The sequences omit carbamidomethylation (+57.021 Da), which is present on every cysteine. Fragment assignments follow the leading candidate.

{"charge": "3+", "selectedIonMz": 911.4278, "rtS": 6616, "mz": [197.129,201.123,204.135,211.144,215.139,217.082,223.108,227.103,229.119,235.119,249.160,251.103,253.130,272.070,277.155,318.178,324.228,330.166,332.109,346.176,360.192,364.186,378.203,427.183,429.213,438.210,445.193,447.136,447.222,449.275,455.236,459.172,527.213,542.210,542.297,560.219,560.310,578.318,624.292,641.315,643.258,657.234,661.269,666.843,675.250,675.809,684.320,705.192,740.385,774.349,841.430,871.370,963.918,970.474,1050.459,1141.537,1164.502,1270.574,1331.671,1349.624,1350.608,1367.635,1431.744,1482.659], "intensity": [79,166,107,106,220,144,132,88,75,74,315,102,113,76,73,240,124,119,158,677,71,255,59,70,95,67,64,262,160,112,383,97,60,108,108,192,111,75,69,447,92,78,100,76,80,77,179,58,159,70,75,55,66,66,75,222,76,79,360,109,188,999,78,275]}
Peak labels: 197.129 = int(IT-H2O); 201.123 = b2; 204.135 = y2; 215.139 = int(IT); 217.082 = int(DT); 223.108 = int(SY-CO); 227.103 = int(PE); 229.119 = int(LD); 249.160 = int(YI-CO); 251.103 = int(SY); 277.155 = int(YI); 318.178 = y3; 330.166 = int(TLD); 332.109 = int(DTD); 346.176 = b3-H2O; 360.192 = int(YIT-H2O); 364.186 = b3; 378.203 = int(YIT); 438.210 = y4-NH3; 445.193 = int(LDTD); 447.136 = int(DTDD); 455.236 = y4; 459.172 = int(DDID); 527.213 = int(PEGNE); 560.310 = b5-H2O; 578.318 = b5; 624.292 = y5-NH3; 641.315 = y5; 675.809 = y12-NH3++; 684.320 = y12++; 740.385 = y6; 841.430 = y7; 963.918 = y17++; 970.474 = y8; 1141.537 = y10; 1270.574 = y11; 1349.624 = y12-H2O; 1350.608 = y12-NH3; 1367.635 = y12; 1482.659 = y13
Putative peptide: LSYITLDTDDIDPEGNETVWHNGK
Probability: 99%
Share of listed intensity explained: 74%
Bond coverage: 15 of 23
Taxon: Dicentrarchus labrax
Residues whose order the peaks leave open: L1-S2, I4-T5, L6-D7, T8-I11, G15-N16, G23-K24

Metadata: Species: Dicentrarchus labrax. The peptides result from digestion with trypsin. Analysis was carried out on Q Exactive.